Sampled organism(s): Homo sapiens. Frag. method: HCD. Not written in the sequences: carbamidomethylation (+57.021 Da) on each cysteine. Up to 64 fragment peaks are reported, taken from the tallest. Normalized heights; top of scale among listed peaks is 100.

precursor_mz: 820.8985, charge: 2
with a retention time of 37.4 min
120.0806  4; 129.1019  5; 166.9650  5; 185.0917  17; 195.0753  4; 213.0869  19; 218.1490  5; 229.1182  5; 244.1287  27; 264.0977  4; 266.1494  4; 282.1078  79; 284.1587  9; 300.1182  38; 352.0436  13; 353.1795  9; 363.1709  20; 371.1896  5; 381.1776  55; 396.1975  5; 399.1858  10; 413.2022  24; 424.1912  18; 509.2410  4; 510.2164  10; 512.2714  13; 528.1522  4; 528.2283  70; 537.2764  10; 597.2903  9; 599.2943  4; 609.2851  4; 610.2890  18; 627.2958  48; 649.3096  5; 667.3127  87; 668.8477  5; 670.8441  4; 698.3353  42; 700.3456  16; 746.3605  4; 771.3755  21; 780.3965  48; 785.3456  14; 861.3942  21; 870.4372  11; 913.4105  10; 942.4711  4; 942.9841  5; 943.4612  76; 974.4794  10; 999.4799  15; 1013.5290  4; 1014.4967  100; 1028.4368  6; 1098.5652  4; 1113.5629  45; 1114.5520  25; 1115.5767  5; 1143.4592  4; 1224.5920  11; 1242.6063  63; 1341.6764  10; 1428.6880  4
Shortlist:
1) DPSVEVAYIGTQHPQ (0.99)
Modified residues: none | Elemental formula: C72H109N19O25 | Error: -1.1 ppm | Explained intensity: 79% | Bond coverage: 11 of 14 | Source protein: Trans-1,2-dihydrobenzene-1,2-diol dehydrogenase (DHDH, Q9UQ10) | Observed mass: 1639.782 Da
Fragment matches: 1014.4967 y9, 667.3127 y6, 282.1078 b3-H2O, 943.4612 y8, 528.2283 b5, 1242.6063 y11, 381.1776 b4-H2O, 627.2958 b6, 780.3965 y7, 1113.5629 y10, 698.3353 b7, 300.1182 b3, 244.1287 y2, 413.2022 int PSVE, 861.3942 b8, 213.0869 b2, 424.1912 int GTQH, 610.2890 y5, 185.0917 a2, 512.2714 int PSVEV, 1224.5920 y11-H2O, 399.1858 b4, 510.2164 b5-H2O, 1341.6764 y12, 974.4794 b9, 284.1587 int PSV, 371.1896 a4, 229.1182 int VE, 609.2851 b6-H2O, 509.2410 y4, 195.0753 b2-H2O, 266.1494 int PSV-H2O